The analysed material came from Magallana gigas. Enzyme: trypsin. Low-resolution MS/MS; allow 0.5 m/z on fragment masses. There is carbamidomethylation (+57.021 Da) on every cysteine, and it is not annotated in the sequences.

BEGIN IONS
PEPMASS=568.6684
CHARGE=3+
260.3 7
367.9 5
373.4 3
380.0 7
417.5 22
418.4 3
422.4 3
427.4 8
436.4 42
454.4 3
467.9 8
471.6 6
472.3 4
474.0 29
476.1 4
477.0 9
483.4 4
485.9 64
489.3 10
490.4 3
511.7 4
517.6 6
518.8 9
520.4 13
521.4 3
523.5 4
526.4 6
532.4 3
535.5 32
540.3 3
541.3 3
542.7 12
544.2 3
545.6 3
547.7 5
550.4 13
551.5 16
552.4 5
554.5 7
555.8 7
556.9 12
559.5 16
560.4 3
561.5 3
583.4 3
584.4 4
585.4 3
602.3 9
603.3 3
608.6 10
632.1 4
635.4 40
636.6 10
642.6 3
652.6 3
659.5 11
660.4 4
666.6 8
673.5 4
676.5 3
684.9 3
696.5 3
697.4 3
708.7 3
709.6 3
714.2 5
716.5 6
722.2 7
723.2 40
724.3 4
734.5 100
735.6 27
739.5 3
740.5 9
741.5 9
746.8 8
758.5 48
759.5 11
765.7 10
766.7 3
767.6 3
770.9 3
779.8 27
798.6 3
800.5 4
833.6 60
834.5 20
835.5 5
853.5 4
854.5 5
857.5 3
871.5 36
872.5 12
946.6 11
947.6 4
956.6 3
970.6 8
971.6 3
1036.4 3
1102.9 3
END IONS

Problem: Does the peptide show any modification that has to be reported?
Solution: No, nothing to report.

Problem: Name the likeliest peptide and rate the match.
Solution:
* SSSNIIGVLVVDFILK 99%

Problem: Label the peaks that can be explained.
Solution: 260.3 y2, 373.4 y3, 417.5 y7++, 436.4 b9++, 474.0 y8++, 477.0 b10-H2O++, 485.9 b10++, 489.3 b5, 490.4 b5 isotope, 520.4 y4, 521.4 y4 isotope, 523.5 y9++, 535.5 b11++, 602.3 b6, 603.3 b6 isotope, 608.6 y11++, 635.4 y5, 636.6 y5 isotope, 659.5 b7, 660.4 b7 isotope, 723.2 b14++, 734.5 y6, 735.6 y6 isotope, 740.5 b8-H2O, 758.5 b8, 759.5 b8 isotope, 765.7 y14++, 779.8 b15++, 833.6 y7, 834.5 y7 isotope, 871.5 b9, 872.5 b9 isotope, 946.6 y8, 947.6 y8 isotope, 970.6 b10, 971.6 b10 isotope

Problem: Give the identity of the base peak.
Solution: m/z 734.5 represents y6, namely the last 6 residues (VDFILK), charge 1+.